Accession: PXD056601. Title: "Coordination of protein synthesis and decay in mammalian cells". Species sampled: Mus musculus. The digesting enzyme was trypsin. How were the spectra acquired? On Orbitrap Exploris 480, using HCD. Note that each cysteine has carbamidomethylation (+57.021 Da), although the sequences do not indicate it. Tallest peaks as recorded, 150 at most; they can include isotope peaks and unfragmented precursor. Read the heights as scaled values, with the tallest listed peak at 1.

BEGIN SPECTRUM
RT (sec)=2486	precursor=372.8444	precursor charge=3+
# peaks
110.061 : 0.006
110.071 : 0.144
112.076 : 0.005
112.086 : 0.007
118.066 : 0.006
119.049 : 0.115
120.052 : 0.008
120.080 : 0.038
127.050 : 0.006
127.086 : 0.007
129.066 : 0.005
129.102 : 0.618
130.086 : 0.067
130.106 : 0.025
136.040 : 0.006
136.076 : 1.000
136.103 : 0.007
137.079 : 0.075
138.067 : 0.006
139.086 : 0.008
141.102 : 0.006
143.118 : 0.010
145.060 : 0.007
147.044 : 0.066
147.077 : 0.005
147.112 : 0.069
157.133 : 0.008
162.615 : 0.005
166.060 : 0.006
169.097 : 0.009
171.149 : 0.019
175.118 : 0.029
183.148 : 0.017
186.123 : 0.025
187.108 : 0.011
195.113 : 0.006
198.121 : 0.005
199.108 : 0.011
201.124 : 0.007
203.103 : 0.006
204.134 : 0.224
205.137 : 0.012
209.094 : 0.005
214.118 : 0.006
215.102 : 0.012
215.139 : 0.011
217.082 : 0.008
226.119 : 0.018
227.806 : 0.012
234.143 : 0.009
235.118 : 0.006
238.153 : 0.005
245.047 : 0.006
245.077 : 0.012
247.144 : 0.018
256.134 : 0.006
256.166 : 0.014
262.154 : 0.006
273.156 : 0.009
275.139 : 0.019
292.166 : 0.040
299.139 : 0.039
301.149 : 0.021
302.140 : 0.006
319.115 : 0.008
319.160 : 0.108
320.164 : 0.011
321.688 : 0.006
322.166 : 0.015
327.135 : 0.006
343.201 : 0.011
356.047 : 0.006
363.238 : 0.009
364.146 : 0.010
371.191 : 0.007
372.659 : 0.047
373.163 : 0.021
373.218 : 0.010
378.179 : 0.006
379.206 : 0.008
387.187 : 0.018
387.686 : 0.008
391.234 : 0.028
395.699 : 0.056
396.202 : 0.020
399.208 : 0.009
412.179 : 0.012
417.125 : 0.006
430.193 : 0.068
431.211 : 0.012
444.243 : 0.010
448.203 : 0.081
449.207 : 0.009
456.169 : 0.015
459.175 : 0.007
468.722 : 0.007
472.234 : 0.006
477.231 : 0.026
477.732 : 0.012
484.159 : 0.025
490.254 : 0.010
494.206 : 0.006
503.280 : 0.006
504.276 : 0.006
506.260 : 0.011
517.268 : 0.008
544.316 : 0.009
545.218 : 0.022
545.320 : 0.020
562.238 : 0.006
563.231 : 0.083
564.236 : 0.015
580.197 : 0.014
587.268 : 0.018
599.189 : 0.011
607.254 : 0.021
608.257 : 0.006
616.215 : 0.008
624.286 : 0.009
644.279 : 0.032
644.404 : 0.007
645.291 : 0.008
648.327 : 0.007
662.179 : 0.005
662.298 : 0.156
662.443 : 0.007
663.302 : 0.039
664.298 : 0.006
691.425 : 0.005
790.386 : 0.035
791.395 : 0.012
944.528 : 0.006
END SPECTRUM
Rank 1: YYKVDEN[+0.9840]GK
Match probability: 99%
Modified residues: deamidation on N7 | Monoisotopic mass: 1115.5135 Da | Backbone bonds with an ion: 8 of 8 | Protein match: Ubiquitin-ribosomal protein eS31 fusion protein (Rps27a, P62983) | Protein positions: 105-113
Peak assignments: 136.076 imm(Y), 129.102 y1-18, 204.134 y2, 662.298 y6, 319.160 y3, 563.231 y5, 448.203 y4, 137.079 imm(Y) isotope, 147.112 y1, 430.193 y4-18, 130.086 y1-17, 395.699 y7^2, 292.166 internal YK, 299.139 a2, 663.302 y6 isotope, 790.386 y7, 391.234 internal YKV, 477.231 y8^2, 186.123 y2-18, 130.106 y1-18 isotope, 545.218 y5-18, 301.149 y3-18, 396.202 y7^2 isotope, 387.187 y7-17^2, 564.236 y5 isotope, 215.102 internal VD, 245.077 internal DE, 477.732 y8^2 isotope, 791.395 y7 isotope, 205.137 y2 isotope, 320.164 y3 isotope, 506.260 internal YKVD, 187.108 y2-17, 449.207 y4 isotope, 217.082 internal DE-28, 387.686 y7-17^2 isotope, 459.175 internal VDEN[+0.9840], 468.722 y8-17^2, 417.125 internal DEN[+0.9840]G, 327.135 b2